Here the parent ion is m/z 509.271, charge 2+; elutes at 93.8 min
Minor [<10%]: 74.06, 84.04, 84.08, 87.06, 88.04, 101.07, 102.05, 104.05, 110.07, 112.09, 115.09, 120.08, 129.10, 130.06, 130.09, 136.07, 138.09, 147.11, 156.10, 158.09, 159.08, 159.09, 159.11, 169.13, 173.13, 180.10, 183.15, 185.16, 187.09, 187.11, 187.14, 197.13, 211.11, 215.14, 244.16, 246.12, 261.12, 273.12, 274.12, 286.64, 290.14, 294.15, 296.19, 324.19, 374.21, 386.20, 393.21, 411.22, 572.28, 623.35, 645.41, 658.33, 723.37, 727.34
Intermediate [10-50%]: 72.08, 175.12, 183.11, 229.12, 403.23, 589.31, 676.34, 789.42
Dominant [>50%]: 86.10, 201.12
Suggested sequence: EVISWLDR
Conf.: very high
Formula: C46H72N12O14
Monoisotopic mass: 1016.5291 Da
Cleavages seen: 6 of 7
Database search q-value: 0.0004
Measured neutral mass: 1016.527 Da
Order not shown by the fragments: E1-V2
Peak assignments: imm V 72.08, imm E-18 84.04, imm L/I 86.10, imm D 88.04, a(1) 102.05, imm R-17 112.09, y(1)-17 158.09, imm W 159.09, y(1) 175.12, a(2) 201.12, b(2)-18 211.11, b(2) 229.12, int SW-28 246.12, y(2)-17 273.12, int SW 274.12, y(4)-17^2+ 286.64, y(2) 290.14, b(3)-18 324.19, y(3)-17 386.20, y(3) 403.23, b(4)-18 411.22, y(4)-17 572.28, y(4) 589.31, y(5)-18 658.33, y(5) 676.34, y(6) 789.42

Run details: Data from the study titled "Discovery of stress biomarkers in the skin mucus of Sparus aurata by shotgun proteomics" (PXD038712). Biological source: Sparus aurata. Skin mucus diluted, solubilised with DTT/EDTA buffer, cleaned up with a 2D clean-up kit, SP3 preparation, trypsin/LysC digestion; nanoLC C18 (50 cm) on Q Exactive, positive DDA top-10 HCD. The sample: material: skin mucus; treatment: hypoxia. Peptides were produced with trypsin as the protease. What were the spectra measured on? Q Exactive.